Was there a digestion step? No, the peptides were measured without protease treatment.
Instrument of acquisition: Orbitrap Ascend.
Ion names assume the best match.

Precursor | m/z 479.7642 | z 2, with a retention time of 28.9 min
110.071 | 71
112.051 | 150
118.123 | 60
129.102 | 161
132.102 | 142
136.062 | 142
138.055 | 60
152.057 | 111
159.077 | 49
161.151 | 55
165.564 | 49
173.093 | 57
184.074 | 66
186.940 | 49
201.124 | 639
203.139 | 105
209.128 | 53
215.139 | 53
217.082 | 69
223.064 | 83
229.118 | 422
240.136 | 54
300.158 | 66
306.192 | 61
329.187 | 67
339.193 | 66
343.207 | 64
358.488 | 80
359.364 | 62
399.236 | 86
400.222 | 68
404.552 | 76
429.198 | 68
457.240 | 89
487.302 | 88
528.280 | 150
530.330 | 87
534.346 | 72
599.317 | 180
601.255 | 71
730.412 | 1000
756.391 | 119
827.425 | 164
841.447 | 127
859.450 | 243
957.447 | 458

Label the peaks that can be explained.
132.10: y1 +L, 203.14: y2 +A, 530.33: y5 +KQA, 730.41: y7 +AE, 859.45: y8 +E, 229.12: b2 +VE, 300.16: b3 +A, 429.20: b4 +E, 756.39: b7 +KQA, 827.43: b8 +A, 841.45: y8-H2O, 201.12: a2, 399.24: internal KQAA, 457.24: internal AEKQ

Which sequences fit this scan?
VEAEKQAAL (confidence 95%)

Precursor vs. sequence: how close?
Calculation gives m/z 479.7638, hence an error of +0.8 ppm.

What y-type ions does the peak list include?
y1, y2, y5, y7 and y8.